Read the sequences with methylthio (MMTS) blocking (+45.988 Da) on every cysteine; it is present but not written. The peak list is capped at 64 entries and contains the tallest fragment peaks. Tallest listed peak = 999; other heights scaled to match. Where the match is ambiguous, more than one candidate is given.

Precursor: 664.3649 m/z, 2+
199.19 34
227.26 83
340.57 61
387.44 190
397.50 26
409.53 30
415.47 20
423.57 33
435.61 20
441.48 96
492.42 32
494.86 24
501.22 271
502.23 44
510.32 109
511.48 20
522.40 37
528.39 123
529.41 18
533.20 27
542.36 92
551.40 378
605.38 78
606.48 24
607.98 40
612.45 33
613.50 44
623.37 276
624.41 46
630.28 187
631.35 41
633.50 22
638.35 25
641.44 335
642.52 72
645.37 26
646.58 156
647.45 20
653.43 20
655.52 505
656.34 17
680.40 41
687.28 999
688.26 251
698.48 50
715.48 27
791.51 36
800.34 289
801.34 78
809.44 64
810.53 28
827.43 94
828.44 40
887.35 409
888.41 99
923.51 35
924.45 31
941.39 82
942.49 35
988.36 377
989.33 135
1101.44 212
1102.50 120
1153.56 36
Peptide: LLLTSLGENPDR - very strong, 99%
PTMs: none; Bond coverage: 10 of 11; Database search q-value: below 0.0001; Precursor neutral mass: 1326.715 Da; Stretches of unproven order: P10-D11
Annotation: 387.44 = y3, 501.22 = y4, 630.28 = y5, 687.28 = y6, 800.34 = y7, 887.35 = y8, 988.36 = y9, 494.86 = y9(2+), 1101.44 = y10, 551.40 = y10(2+), 607.98 = y11(2+), 227.26 = b2, 441.48 = b4, 528.39 = b5, 641.44 = b6, 698.48 = b7, 827.43 = b8, 941.39 = b9, 1153.56 = b11, 542.36 = y10-18(2+), 510.32 = b5-18, 623.37 = b6-18, 680.40 = b7-18, 809.44 = b8-18, 923.51 = b9-18, 199.19 = a2, 655.52 = parent-18(2+), 502.23 = y4 13C, 511.48 = b5-18 13C, 529.41 = b5 13C, 624.41 = b6-18 13C, 631.35 = y5 13C, 642.52 = b6 13C, 688.26 = y6 13C, 801.34 = y7 13C, 810.53 = b8-18 13C, 828.44 = b8 13C, 888.41 = y8 13C, 942.49 = b9 13C, 989.33 = y9 13C, 1102.50 = y10 13C

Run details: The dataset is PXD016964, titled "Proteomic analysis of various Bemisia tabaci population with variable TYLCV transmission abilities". This sample is of Bemisia tabaci origin. Sample conditions: material: whole adult insects; medium: cotton seedlings. The protease used was trypsin. Spectrometer: LTQ Orbitrap Velos. Fragment masses are of low resolution, good to about 0.5 m/z.